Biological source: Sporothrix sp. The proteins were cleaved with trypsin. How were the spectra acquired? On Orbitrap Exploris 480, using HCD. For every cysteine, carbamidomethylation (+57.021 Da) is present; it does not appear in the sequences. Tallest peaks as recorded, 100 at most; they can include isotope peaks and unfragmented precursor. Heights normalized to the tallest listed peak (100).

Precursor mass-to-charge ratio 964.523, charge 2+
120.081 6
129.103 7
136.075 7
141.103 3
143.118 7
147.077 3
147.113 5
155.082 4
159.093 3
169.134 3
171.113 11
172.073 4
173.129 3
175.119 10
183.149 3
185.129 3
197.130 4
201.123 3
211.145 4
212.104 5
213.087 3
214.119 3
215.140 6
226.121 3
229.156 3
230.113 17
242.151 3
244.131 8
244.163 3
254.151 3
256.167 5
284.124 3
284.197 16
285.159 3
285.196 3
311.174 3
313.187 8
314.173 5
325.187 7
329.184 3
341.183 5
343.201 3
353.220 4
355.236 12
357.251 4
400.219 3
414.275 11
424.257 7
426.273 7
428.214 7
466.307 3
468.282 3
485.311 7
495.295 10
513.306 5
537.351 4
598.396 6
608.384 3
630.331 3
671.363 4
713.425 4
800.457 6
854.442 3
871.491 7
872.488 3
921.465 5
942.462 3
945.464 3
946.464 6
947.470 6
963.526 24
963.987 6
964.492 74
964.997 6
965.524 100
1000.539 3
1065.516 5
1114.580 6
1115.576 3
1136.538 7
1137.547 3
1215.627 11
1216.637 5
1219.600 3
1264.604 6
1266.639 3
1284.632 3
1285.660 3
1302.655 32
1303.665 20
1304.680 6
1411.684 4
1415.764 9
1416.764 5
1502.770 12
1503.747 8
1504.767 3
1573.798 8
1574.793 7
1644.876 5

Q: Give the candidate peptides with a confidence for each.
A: AVIAASISTNEASDLAGPIK, 0.99

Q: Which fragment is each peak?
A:
129.103 → y1-H2O
143.118 → a2
147.113 → y1
155.082 → internal GP
171.113 → b2
173.129 → internal SI-CO
183.149 → internal PI-CO
185.129 → internal IA
201.123 → internal SI
211.145 → internal PI
212.104 → internal AAS-H2O
226.121 → internal AGP
230.113 → internal AAS
242.151 → internal LAG
256.167 → internal IAA
284.197 → b3
343.201 → internal IAAS
355.236 → b4
357.251 → y3
414.275 → y4
426.273 → b5
468.282 → y5-NH3
485.311 → y5
495.295 → b6-H2O
513.306 → b6
598.396 → y6
608.384 → b7-H2O
713.425 → b8
800.457 → y8
871.491 → y9
872.488 → y9 M+1
1000.539 → y10
1114.580 → y11
1115.576 → y11 M+1
1215.627 → b13
1216.637 → b13 M+1
1284.632 → y13-H2O
1302.655 → y13
1303.665 → y13 M+1
1415.764 → y14
1416.764 → y14 M+1
1502.770 → y15
1573.798 → y16
1574.793 → y16 M+1
1644.876 → y17

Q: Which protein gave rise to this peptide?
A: H/ACA ribonucleoprotein complex subunit 2 (SNU13, A0ABP0C907, Sporothrix eucalyptigena), residues 97 to 116.

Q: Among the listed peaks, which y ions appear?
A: y1, y3, y4, y5, y6, y8, y9, y10, y11, y13, y14, y15, y16 and y17.

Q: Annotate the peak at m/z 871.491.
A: The m/z 871.491 peak is y9, meaning the last 9 residues (ASDLAGPIK), charge 1+.

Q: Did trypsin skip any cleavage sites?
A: No.